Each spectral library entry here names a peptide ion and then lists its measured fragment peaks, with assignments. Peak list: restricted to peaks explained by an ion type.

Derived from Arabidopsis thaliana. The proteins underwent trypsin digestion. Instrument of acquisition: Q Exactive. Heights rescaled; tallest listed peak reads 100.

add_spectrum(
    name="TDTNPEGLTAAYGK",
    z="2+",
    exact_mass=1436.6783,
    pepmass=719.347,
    mz=[1006.521, 503.762, 780.428, 610.318, 909.463, 509.271, 414.166, 494.759, 988.503, 569.292, 891.454, 723.401, 710.345],
    ab=[100, 26, 20, 14, 12, 7, 7, 5, 4, 3, 3, 2, 2],
    ann=["y10", "y10++", "y8", "y6", "y9", "y5", "b4-H2O", "y10-H2O++", "y10-H2O", "internal-PEGLTA", "y9-H2O", "y7", "precursor-H2O++"]
)
Assignment confidence: 99%

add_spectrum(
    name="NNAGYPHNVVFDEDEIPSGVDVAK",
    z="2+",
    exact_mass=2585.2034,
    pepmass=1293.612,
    mz=[1814.801, 2067.013, 772.418, 1701.721, 1285.095, 1034.005, 1619.791, 1520.712, 1832.901, 1797.767, 1786.797, 967.441, 1066.512, 1373.644, 1572.671, 1718.848, 456.210, 1328.613, 1969.958, 1684.693, 1258.609, 868.370, 1457.643, 1213.580, 432.248, 1014.552, 357.153, 851.355, 1144.052, 885.505, 555.278, 588.344, 1311.571],
    ab=[100, 56, 53, 34, 27, 26, 25, 24, 19, 18, 14, 12, 12, 11, 11, 11, 10, 9, 9, 9, 9, 6, 6, 6, 6, 5, 5, 5, 5, 5, 5, 4, 4],
    ann=["b16", "y19", "y8", "b15", "precursor-NH3++", "y19++", "y15", "y14", "y17", "b16-NH3", "a16", "b9", "b10", "y13", "b14", "y16", "internal-PSGVD", "b12", "y18", "b15-NH3", "y12", "b8", "b13", "b11", "y4", "y10", "b4", "b15++", "y21++", "y9", "internal-PSGVDV", "y6", "b12-NH3"]
)
Assignment confidence: 99%